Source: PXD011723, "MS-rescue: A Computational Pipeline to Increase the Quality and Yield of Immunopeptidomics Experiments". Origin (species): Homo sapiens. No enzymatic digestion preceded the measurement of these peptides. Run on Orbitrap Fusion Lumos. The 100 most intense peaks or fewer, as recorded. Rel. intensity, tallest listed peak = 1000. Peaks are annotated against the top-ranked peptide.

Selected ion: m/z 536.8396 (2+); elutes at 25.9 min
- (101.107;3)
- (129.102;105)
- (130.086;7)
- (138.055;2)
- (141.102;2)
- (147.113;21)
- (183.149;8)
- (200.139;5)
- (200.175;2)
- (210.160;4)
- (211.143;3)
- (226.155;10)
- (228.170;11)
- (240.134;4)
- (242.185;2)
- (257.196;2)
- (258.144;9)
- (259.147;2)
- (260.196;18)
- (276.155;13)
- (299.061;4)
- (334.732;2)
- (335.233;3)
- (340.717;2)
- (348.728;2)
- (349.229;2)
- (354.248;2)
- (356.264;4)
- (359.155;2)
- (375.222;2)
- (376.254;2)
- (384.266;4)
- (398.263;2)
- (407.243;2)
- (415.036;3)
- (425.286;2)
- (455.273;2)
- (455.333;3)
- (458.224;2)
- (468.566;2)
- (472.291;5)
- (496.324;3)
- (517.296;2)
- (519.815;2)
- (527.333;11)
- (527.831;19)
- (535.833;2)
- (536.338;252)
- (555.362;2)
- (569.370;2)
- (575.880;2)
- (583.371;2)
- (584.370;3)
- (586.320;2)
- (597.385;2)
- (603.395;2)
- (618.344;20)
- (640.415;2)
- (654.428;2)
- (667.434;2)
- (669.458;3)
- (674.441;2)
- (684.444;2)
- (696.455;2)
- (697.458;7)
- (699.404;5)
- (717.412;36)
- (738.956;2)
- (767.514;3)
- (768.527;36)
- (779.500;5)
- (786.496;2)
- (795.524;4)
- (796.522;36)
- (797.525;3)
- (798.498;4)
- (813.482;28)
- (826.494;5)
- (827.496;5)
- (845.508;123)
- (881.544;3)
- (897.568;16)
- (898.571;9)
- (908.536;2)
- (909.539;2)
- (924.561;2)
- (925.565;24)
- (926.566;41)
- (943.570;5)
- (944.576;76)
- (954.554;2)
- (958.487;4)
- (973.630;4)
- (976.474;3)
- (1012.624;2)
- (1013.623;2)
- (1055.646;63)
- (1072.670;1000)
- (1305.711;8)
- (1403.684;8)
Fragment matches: 147.113 y1 +K, 260.196 y2 +L, 517.296 y4 +QE, 618.344 y5 +T, 717.412 y6 +V, 845.508 y7 +K, 944.576 y8 +V, 228.170 b2 +KV, 356.264 b3 +K, 455.333 b4 +V, 684.444 b6 +TQ, 813.482 b7 +E, 407.243 b7(2+), 926.566 b8 +L, 129.102 y1-H2O, 130.086 y1-NH3, 242.185 y2-H2O, 699.404 y6-H2O, 210.160 b2-H2O, 211.143 b2-NH3, 455.273 b8-NH3(2+), 101.107 a1, 200.175 a2, 898.571 a8, 527.831 precursor-H2O(2+), 1072.670 precursor, 359.155 internal TQE, 458.224 internal VTQE
Ranked matches:
1. KVKVTQELK - 0.99
Theoretical neutral mass: 1071.6652 Da; Intensity explained: 70%; Backbone bonds with an ion: 8 of 8; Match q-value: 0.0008; Source protein: F-BAR and double SH3 domains protein 2 (FCHSD2, O94868); Observed mass: 1071.665 Da; Residues whose order the peaks leave open: none